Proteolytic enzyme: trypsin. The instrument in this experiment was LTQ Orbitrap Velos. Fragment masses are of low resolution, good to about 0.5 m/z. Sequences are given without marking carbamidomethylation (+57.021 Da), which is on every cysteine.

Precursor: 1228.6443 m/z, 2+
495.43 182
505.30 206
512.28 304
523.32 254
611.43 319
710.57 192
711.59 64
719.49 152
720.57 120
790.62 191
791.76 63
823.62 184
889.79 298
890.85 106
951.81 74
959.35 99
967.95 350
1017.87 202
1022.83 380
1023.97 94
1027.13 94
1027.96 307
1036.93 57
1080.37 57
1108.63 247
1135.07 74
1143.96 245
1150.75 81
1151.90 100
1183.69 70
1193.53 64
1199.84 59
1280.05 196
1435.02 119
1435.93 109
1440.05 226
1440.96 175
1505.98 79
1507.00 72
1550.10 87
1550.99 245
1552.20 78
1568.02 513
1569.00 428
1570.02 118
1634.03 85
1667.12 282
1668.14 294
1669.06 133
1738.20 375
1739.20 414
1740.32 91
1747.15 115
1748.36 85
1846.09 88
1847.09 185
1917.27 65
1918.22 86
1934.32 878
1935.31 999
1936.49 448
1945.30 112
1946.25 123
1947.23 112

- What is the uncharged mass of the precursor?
  Subtract 1.00728 from the m/z and multiply the result by 2: 2455.274 Da.

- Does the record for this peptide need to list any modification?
  None to report.

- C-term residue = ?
  It is arginine (R).

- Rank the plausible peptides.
  AVAGSHPVAVQCQEAQLVVTVHR - confident

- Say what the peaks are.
  - 1935.31: y17 iso1
- 1934.32: y17
- 1568.02: y13
- 1569.00: y13 iso1
- 1739.20: y15 iso1
- 1022.83: y9
- 1738.20: y15
- 967.95: y17 2+
- 611.43: y5
- 512.28: y4
- 889.79: b10
- 1668.14: y14 iso1
- 1667.12: y14
- 523.32: b6
- 1143.96: y21 2+
- 1550.99: y13-NH3
- 1440.05: y12
- 505.30: b6-H2O
- 1017.87: b11
- 1280.05: y11
- 710.57: y6
- 790.62: b9
- 823.62: y7
- 495.43: a6 or y4-NH3
- 1440.96: y12 iso1
- 719.49: b8
- 1946.25: b19 iso1
- 1435.02: b14
- 1747.15: b17
- 1945.30: b19
- 1435.93: b14 iso1
- 890.85: b10 iso1
- 1151.90: y10
- 1023.97: y9 iso1
- 1846.09: b18
- 1550.10: y13-H2O
- 1634.03: b16
- 1505.98: b15
- 951.81: y8
- 1507.00: b15 iso1
- 711.59: y6 iso1
- 1193.53: y22 2+
- 791.76: b9 iso1

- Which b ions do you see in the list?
  b6, b8, b9, b10, b11, b14, b15, b16, b17, b18 and b19.